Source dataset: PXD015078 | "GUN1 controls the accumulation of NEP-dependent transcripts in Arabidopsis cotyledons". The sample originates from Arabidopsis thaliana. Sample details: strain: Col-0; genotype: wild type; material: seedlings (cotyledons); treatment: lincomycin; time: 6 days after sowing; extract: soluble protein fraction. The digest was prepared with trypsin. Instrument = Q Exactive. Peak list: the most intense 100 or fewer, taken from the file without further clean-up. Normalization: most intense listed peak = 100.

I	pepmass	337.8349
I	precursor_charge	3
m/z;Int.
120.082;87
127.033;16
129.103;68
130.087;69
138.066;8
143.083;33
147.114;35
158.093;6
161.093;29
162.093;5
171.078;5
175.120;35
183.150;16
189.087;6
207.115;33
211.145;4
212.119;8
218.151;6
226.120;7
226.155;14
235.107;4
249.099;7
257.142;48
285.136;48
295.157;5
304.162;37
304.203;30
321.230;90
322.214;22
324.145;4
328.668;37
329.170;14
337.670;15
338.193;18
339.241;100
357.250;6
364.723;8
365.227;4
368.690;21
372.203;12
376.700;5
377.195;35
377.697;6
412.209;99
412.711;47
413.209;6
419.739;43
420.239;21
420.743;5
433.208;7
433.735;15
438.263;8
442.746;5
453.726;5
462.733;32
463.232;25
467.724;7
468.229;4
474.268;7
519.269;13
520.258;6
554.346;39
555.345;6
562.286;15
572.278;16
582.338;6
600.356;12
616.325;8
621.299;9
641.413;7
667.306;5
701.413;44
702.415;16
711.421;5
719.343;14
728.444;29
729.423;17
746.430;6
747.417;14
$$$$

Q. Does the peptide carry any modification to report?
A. No, there is none to report.

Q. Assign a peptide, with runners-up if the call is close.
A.
#1 STSFREER (prob. 0.99)

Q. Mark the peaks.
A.
* 175.12 = y1
* 304.16 = y2
* 433.21 = y3
* 295.16 = y4^2
* 368.69 = y5^2
* 412.21 = y6^2
* 462.73 = y7^2
* 189.09 = b2
* 158.09 = y1-NH3
* 572.28 = y4-NH3
* 719.34 = y5-NH3
* 453.73 = y7-H2O^2
* 171.08 = b2-H2O
* 161.09 = a2
* 120.08 = imm(F)
* 412.71 = y6^2 isotope
* 413.21 = y6^2 2nd isotope
* 463.23 = y7^2 isotope

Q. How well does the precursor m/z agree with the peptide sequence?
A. The calculated value is m/z 337.8333, and the resulting error is +4.7 ppm.